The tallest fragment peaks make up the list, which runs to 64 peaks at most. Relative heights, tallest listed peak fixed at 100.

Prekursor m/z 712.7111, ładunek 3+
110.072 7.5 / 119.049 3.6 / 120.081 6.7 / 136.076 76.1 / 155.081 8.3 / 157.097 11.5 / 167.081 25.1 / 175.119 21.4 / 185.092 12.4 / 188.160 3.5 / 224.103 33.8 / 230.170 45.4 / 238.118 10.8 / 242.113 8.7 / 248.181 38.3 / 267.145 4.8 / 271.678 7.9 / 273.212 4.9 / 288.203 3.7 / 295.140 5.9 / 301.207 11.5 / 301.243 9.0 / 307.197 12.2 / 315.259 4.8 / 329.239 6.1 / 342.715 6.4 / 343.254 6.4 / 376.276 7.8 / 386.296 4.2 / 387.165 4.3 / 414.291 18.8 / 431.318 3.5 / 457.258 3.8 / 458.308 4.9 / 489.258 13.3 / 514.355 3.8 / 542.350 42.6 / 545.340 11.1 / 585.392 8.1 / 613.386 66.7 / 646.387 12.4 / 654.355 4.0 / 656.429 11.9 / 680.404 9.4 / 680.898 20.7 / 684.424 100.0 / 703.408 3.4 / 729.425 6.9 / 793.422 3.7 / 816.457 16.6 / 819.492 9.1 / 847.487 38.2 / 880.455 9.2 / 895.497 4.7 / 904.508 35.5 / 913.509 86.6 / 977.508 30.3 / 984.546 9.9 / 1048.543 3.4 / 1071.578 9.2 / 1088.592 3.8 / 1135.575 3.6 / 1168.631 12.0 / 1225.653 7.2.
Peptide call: [+229.1629]-ALQAAYGPSAPSM[+15.9949]TSAVLR
Reliability: 0.99
Formula: C90[13C]4H155N24[15N]O29S
Calculated monoisotopic mass: 2135.1248 Da
Error: -6.2 ppm
Matched intensity: 82%
Bonds covered: 17 of 18
Precursor neutral mass: 2135.111 Da
Peak identities: y1 at 175.119, y2 at 288.203, y4 at 458.308, y5 at 545.340, y6 at 646.387, y7 at 793.422, y8 at 880.455, y9 at 977.508, y9 2+ at 489.258, y10 at 1048.543, y11 at 1135.575, b1 at 301.207, b2 at 414.291, b3 at 542.350, b4 at 613.386, b5 at 684.424, b6 at 847.487, b7 at 904.508, b9 at 1088.592, y7-CH4SO at 729.425, y8-CH4SO at 816.457, y9-CH4SO at 913.509, y9-CH4SO 2+ at 457.258, y10-CH4SO at 984.546, y11-CH4SO at 1071.578, y12-CH4SO at 1168.631, y13-CH4SO at 1225.653, a1 at 273.212, a2 at 386.296, a3 at 514.355, a4 at 585.392, a5 at 656.429, a6 at 819.492, int. GP at 155.081, int. PS-CO at 157.097, int. PS-H2O at 167.081, int. PS at 185.092, int. GPS-H2O at 224.103, int. GPS at 242.113, immonium Y at 136.076, intact tag at 230.170

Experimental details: The sample analysed here came from Equus caballus. Conditions of this sample: strain: Warmblood; material: gluteus medius muscle; mixed groups: myofibrillar myopathy and control horses in one TMT10 set; extract: RIPA buffer protein extract, tryptic peptides. Protease used: trypsin. Measurements were performed with Q Exactive HF as the instrument.